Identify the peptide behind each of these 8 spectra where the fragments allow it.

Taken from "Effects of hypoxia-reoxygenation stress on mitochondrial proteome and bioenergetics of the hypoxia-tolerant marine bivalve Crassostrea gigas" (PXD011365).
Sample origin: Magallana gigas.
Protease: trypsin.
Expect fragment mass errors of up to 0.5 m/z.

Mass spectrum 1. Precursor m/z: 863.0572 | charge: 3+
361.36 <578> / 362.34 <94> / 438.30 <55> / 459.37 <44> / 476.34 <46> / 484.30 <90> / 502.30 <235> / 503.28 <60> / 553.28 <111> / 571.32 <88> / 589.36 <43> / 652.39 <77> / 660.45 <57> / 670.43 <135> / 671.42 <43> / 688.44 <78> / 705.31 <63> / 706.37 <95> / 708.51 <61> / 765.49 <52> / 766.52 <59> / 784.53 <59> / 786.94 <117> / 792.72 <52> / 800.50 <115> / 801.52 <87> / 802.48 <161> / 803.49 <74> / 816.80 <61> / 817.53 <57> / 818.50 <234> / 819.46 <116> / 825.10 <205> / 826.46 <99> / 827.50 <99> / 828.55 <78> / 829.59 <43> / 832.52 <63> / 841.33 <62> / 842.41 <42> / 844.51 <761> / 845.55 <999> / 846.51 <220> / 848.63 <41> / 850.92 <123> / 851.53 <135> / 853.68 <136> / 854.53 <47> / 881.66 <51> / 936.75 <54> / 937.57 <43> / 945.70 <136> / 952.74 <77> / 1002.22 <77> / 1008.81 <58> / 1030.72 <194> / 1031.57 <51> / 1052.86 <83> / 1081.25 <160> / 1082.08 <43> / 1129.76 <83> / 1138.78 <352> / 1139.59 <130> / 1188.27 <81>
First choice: unassigned

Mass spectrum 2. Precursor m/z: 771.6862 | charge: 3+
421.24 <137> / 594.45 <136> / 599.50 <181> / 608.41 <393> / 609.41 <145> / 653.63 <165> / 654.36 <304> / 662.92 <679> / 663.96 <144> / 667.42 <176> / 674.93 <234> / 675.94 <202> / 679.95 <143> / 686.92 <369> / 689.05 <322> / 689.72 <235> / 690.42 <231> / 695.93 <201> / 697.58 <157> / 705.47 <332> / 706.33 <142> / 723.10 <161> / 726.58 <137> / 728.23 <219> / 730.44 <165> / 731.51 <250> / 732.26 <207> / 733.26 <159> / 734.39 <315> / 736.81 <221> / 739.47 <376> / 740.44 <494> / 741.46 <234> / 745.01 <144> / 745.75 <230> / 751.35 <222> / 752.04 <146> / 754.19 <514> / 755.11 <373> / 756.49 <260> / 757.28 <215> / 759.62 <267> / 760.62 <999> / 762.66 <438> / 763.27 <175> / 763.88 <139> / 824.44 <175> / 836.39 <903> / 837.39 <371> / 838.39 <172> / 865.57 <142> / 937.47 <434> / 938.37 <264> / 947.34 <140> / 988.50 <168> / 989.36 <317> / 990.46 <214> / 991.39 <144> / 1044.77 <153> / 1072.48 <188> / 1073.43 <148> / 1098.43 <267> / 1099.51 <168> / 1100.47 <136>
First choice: unknown

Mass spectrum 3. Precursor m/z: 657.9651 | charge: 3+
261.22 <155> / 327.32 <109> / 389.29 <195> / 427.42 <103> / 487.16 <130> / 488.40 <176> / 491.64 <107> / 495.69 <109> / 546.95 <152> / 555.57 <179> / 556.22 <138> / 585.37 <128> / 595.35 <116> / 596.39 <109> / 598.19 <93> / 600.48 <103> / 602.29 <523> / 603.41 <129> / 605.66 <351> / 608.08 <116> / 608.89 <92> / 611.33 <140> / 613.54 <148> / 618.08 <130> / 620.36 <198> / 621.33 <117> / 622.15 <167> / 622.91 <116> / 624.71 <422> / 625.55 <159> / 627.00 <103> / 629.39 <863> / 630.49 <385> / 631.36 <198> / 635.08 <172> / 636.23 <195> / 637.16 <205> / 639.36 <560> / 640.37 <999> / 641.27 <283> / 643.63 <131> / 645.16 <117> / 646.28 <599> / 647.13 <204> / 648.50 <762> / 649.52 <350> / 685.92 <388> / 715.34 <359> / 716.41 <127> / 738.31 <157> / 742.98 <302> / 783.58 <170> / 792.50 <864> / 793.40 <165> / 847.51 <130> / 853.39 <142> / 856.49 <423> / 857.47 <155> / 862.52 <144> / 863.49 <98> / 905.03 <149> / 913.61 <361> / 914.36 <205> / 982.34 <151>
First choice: LDHEPTSTNSNKEEENK (0.25); alternatively anything else (0.75)
Peak labels: 261.22 (y2) | 648.50 (y5) | 640.37 (y11²⁺) | 856.49 (b15²⁺) | 913.61 (b16²⁺) | 649.52 (y5 M+1)

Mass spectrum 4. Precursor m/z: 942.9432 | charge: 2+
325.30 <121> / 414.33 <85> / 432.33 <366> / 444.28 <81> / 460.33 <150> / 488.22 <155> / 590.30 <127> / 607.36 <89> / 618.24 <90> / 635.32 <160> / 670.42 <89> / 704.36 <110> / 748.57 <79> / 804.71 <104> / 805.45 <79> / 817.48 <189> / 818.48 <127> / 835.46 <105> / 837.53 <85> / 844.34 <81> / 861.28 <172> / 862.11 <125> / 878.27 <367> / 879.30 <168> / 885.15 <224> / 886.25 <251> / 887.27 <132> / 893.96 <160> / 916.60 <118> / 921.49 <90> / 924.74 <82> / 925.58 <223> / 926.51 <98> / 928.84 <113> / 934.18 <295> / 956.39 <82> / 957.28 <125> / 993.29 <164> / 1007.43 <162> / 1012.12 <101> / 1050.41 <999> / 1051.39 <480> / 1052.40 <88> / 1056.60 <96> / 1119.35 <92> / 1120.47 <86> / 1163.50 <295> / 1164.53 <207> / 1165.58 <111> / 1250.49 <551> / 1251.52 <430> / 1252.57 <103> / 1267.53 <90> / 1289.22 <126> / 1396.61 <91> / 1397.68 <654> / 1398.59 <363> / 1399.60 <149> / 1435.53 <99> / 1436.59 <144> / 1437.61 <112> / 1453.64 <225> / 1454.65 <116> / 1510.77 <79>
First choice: VFEQENYNIMENLNK (0.40); alternatively anything else (0.60)
Peak labels: 488.22 (y4) | 748.57 (y6) | 861.28 (y7) | 1397.68 (b11) | 844.34 (y7-NH3) | 1007.43 (b8-NH3) | 1119.35 (b9-H2O) | 1250.49 (b10-H2O) | 934.18 (precursor-H2O²⁺) | 1251.52 (b10-H2O M+1) | 1398.59 (b11 M+1)

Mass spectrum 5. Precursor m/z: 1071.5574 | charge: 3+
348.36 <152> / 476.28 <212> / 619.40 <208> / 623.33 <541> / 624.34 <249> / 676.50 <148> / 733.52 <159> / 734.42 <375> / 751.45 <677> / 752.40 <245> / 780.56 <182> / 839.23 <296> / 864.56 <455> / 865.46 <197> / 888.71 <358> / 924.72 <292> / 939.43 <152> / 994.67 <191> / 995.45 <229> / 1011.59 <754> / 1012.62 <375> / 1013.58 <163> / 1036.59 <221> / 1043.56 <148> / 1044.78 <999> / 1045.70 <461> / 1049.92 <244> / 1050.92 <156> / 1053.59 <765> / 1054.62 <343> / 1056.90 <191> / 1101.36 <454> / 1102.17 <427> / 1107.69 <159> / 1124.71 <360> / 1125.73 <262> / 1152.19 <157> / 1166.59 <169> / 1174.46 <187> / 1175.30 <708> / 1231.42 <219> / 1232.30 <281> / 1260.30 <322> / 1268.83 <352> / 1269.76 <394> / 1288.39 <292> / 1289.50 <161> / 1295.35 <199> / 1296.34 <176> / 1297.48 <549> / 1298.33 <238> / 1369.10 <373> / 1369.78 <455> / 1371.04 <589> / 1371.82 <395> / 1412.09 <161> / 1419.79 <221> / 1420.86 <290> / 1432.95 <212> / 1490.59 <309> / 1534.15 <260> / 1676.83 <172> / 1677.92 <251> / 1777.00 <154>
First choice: no confident match

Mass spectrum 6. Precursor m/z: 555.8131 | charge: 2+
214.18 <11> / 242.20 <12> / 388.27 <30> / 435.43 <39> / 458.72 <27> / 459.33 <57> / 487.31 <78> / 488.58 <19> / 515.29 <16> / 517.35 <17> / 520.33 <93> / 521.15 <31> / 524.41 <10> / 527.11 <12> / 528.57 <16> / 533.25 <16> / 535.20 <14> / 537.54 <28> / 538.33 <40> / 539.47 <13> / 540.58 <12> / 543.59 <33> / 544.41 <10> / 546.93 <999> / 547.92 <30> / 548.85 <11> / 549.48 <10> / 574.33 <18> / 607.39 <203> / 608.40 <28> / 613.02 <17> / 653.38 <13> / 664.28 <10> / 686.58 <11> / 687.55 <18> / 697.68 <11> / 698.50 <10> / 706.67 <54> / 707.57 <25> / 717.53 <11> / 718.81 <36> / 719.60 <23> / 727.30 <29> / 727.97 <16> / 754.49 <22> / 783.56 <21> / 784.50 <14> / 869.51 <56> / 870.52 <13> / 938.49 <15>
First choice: QIYVSPIYK (0.80); alternatively anything else (0.20)
Peak labels: 520.33 (y4) | 607.39 (y5) | 869.51 (y7) | 435.43 (y7²⁺) | 388.27 (b3-NH3) | 487.31 (b4-NH3) | 783.56 (b7-H2O) | 546.93 (precursor-H2O²⁺) | 521.15 (y4 M+1) | 608.40 (y5 M+1) | 870.52 (y7 M+1)

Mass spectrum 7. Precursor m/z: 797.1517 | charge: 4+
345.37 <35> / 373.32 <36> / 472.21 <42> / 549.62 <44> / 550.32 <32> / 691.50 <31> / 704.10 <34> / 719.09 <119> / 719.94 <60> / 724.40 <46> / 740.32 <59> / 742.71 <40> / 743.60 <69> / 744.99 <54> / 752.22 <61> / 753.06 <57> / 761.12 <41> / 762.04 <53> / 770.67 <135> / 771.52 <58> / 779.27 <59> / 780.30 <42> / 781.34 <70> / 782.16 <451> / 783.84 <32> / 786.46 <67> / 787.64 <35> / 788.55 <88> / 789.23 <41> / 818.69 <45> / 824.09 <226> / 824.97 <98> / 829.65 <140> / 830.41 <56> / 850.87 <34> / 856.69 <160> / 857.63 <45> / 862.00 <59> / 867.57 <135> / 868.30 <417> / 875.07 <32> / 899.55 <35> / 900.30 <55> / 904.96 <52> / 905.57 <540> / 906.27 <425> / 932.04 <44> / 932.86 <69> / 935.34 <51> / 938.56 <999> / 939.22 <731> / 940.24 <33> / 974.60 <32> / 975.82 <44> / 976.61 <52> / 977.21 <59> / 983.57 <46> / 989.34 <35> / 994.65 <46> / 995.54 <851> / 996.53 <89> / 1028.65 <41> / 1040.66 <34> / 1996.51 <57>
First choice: unassigned

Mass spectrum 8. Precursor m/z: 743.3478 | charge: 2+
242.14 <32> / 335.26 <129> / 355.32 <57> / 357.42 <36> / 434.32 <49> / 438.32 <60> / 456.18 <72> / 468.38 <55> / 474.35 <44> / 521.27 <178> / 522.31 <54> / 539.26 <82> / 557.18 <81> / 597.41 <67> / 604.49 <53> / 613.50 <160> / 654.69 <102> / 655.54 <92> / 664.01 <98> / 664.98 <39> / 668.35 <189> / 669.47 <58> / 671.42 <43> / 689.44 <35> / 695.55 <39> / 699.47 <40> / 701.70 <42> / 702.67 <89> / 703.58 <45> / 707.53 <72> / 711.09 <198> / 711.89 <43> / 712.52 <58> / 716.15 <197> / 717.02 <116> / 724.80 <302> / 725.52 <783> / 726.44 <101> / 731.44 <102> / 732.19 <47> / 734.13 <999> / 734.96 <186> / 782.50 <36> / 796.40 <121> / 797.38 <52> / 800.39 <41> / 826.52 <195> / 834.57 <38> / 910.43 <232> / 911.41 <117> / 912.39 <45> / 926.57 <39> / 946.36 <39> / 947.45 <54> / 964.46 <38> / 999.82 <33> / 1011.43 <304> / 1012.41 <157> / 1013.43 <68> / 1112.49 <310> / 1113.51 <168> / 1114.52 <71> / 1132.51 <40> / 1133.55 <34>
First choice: TGTLTTNQM(ox)SVC(cam)R selected as M+1 (0.90)
PTMs: oxidation on M9 and carbamidomethylation on C12
Molecular formula: C57H101N19O23S2
Share of listed intensity explained: 50%
Peak labels: 335.26 (y2) | 434.32 (y3) | 521.27 (y4) | 668.35 (y5) | 796.40 (y6) | 910.43 (y7) | 1011.43 (y8) | 1112.49 (y9) | 613.50 (y10²⁺) | 664.01 (y11²⁺) | 474.35 (b5) | 689.44 (b7) | 964.46 (b9) | 242.14 (b3-H2O) | 355.32 (b4-H2O) | 671.42 (b7-H2O) | 800.39 (b8-NH3) | 947.45 (b9-NH3) | 1132.51 (b11-H2O) | 734.13 (precursor-H2O²⁺) | 522.31 (y4 M+1) | 669.47 (y5 M+1) | 797.38 (y6 M+1) | 911.41 (y7 M+1) | 1012.41 (y8 M+1) | 1113.51 (y9 M+1)